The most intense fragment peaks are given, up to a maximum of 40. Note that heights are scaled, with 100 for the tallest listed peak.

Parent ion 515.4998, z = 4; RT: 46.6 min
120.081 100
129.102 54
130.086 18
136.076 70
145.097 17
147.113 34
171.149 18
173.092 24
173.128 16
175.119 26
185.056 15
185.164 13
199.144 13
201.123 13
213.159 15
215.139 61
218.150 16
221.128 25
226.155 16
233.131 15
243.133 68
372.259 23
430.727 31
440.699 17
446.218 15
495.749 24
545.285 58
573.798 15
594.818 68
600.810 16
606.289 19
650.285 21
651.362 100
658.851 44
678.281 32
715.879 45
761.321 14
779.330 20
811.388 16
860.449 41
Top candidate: REDGGYTFTATPEDFPKK
Certainty: 90%
Elemental formula: C92H135N23O31 | Mass error: +0.3 ppm | Matched intensity: 36% | Protein's organism: Homo sapiens
Explained peaks:
imm(F): 120.081
imm(Y): 136.076
y1-H2O: 129.102
y7: 860.449
y1: 147.113
b6: 678.281
y7++: 430.727
y3: 372.259
a6: 650.285
b7: 779.330
y1-NH3: 130.086
b7-H2O: 761.321

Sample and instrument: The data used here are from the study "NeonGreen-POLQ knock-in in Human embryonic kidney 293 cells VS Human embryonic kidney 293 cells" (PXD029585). The sample was sourced from Homo sapiens. Recorded for this sample: strain: HEK-293T; material: nuclear extract; extract: mNeonGreen-Trap immunoprecipitation. The digestion used trypsin. Fragmentation was carried out by HCD, with Orbitrap Exploris 480 as the instrument.